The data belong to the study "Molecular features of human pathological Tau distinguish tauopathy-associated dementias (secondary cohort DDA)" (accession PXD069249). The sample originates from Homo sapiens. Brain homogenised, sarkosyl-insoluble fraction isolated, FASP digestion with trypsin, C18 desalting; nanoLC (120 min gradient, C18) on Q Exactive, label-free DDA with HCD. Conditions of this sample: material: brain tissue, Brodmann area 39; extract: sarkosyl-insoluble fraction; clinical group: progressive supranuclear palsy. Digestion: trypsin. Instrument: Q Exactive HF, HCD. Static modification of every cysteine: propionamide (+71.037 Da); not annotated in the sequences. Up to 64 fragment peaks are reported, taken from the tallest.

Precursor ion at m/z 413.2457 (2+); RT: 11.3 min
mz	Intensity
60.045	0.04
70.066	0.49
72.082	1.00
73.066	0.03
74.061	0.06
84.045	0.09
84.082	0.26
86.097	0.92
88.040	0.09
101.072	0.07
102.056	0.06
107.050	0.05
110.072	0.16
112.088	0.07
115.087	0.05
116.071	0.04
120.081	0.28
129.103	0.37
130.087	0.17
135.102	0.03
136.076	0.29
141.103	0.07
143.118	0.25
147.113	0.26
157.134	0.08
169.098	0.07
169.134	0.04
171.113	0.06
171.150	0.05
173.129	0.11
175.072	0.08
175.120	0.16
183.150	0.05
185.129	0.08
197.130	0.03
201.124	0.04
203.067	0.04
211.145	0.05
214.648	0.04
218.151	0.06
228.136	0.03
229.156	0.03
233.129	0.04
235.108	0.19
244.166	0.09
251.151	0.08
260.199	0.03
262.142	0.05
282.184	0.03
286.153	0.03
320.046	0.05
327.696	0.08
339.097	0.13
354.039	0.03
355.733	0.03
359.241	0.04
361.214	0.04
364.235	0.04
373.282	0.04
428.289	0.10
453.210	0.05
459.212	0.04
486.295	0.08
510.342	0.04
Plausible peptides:
- DSLHLLK (almost certain)
Modifications: none
Elemental formula: C37H64N10O11
Error: +1.5 ppm
Bond coverage: 6 of 6
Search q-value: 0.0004
Organism: Homo sapiens
Observed mass: 824.477 Da
Order not fixed by the main ion series: none
Ion assignments: 60.05 imm. S; 84.08 imm. K-NH3; 86.10 imm. L/I; 88.04 a1; 110.07 imm. H; 129.10 y1-H2O; 130.09 y1-NH3; 147.11 y1; 175.07 a2; 203.07 b2; 260.20 y2; 355.73 y6++; 364.24 int(LHL); 373.28 y3; 453.21 b4; 510.34 y4